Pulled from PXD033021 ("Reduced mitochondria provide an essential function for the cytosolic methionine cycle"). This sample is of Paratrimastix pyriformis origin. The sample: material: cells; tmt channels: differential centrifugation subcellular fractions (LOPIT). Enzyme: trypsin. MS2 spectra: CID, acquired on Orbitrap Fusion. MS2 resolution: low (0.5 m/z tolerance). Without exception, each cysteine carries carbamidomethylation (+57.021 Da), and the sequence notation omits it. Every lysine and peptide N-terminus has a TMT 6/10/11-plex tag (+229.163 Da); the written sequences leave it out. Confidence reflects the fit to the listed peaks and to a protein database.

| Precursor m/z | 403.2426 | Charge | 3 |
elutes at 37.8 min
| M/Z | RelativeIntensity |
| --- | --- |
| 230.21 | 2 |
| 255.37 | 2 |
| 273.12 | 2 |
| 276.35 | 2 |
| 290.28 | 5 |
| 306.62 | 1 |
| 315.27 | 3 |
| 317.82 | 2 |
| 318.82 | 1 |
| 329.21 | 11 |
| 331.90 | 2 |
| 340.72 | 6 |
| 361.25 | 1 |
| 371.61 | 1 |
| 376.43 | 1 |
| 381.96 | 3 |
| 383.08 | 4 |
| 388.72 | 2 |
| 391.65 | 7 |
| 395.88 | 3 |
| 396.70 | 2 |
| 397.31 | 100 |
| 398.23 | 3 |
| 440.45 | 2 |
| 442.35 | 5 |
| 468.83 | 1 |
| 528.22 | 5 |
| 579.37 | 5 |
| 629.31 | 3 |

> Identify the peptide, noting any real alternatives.
IVHTQAGPR
Estimated confidence: 98%

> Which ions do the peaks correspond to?
mz,ion
290.28,b3(2+)
329.21,y3
340.72,b4(2+)
395.88,b5-H2O(2+)
397.31,precursor-H2O(3+)
442.35,b2
528.22,y5
579.37,b3
629.31,y6

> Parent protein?
Flavo-diiron protein FprA1 (PAPYR_8445, A0ABQ8UG79), residues 406 to 414.

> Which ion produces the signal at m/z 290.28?
m/z 290.28 is assigned as b3(2+), that is, the first 3 residues (IVH), charge 2+.